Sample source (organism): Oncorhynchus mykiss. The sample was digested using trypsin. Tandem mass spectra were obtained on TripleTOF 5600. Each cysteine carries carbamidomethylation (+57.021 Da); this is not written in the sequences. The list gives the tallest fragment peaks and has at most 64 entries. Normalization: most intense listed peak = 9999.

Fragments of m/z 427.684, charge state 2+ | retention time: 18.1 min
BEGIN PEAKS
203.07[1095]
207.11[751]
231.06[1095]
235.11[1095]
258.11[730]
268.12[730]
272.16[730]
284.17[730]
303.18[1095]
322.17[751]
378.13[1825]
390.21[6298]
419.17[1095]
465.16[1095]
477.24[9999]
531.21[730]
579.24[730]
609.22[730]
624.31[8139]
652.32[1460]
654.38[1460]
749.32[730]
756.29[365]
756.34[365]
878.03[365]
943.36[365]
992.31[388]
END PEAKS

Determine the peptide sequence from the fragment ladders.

Precursor m/z 427.684, charge 2+, neutral mass 853.353 Da.

y series | from C-terminus | start H2O + H+ (19.018):
y? 303.18: +284.16 = a gap (could be Q + R, in either order)
y? 390.21: +87.03 = S
y? 477.24: +87.03 = S
y? 624.31: +147.07 = F
The gap from the last y ion to the whole peptide (MH+) is 230.05, which corresponds to maybe D + D

b series | from N-terminus | start H+ (1.007):
b2 231.06: +230.05 = maybe D + D
b3 378.13: +147.07 = F
b4 465.16: +87.03 = S

That gives <230.05>FSS<284.16>; these steps do not settle the rest.

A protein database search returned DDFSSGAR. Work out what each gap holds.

230.05: DD, 230.054 by calculation
284.16: GAR, 284.160 by calculation
Its calculated mass is 853.357 Da, and the precursor gives 853.353.

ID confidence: high
Assigned peaks:
303.18 → y3 +GAR
390.21 → y4 +S
477.24 → y5 +S
624.31 → y6 +F
231.06 → b2 +DD
378.13 → b3 +F
465.16 → b4 +S
203.07 → a2
419.17 → p-NH3 2+